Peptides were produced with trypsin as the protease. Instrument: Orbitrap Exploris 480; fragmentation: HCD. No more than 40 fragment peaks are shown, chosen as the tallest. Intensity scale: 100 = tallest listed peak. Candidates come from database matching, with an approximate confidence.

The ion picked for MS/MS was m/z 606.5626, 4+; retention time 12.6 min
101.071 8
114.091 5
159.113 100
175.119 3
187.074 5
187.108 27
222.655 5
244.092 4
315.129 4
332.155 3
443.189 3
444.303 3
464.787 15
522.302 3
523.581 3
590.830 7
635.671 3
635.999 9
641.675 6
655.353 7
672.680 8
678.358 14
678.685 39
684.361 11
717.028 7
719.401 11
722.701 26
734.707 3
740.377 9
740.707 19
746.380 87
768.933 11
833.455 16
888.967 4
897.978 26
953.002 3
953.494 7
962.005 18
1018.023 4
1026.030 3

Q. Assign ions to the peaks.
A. y1 +R = 175.119, y3 +RL = 444.303, y3++ = 222.655, y7++ = 464.787, y8++ +D = 522.302, y9++ +H = 590.830, y10++ +E = 655.353, y11++ +K = 719.401, y12++ +V = 768.933, y13++ +E = 833.455, y14++ +E = 897.978, y15++ +Q = 962.005, y15+++ = 641.675, y16++ +Q = 1026.030, y16+++ = 684.361, y17+++ +D = 722.701, y18+++ +A = 746.380, b2 +SV = 187.108, y14-H2O++ = 888.967, y15-H2O++ = 953.002, y15-NH3++ = 953.494, a2 = 159.113, int. DQ = 244.092, int. ADQ = 315.129, int. ADQQ = 443.189, imm Q = 101.071

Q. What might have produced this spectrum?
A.
  SVADQQEEVKEHDQKIDRLR: 0.99